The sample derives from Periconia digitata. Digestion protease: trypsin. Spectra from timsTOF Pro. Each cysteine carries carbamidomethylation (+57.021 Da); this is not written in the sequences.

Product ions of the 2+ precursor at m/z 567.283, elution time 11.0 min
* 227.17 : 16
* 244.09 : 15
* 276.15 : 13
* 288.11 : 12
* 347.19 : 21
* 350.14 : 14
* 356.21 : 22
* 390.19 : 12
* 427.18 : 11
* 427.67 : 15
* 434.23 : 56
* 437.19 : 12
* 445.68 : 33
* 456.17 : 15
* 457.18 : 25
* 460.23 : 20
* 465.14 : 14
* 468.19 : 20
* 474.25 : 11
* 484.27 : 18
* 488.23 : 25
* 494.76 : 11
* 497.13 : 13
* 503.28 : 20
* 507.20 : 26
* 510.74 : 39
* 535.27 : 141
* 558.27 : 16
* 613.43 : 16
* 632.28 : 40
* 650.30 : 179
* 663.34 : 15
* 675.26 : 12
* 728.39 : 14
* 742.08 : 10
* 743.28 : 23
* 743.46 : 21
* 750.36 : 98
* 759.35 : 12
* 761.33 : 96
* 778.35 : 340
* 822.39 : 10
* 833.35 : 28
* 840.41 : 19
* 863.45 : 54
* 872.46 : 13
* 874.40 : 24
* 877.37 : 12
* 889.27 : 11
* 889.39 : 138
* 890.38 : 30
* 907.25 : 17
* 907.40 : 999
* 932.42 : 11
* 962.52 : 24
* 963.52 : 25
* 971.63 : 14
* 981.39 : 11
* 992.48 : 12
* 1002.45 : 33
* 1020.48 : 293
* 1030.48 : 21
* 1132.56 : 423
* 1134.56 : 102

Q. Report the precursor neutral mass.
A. In daltons, 1132.551, from (m/z − 1.00728) × 2.

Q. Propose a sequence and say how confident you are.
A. LLEQDTSAEK
Reliability: near certain, 99%
Next best: n/a

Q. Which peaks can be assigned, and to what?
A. {"y2": 276.15, "y3": 347.19, "y4": 434.23, "y5": 535.27, "y6": 650.30, "y7": 778.35, "y8": 907.40, "y9": 1020.48, "y9(2+)": 510.74, "b2": 227.17, "b3": 356.21, "b4": 484.27, "y6-18": 632.28, "y7-17": 761.33, "y8-18": 889.39, "y8-17": 890.38, "y8-17(2+)": 445.68, "y9-18": 1002.45, "b8-18": 840.41, "p-18(2+)": 558.27, "internal-QD": 244.09}

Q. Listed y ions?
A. y2, y3, y4, y5, y6, y7, y8 and y9.

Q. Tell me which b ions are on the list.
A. b2, b3 and b4.

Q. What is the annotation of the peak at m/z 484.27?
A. The peak at m/z 484.27 is b4: the first 4 residues (LLEQ), charge 1+.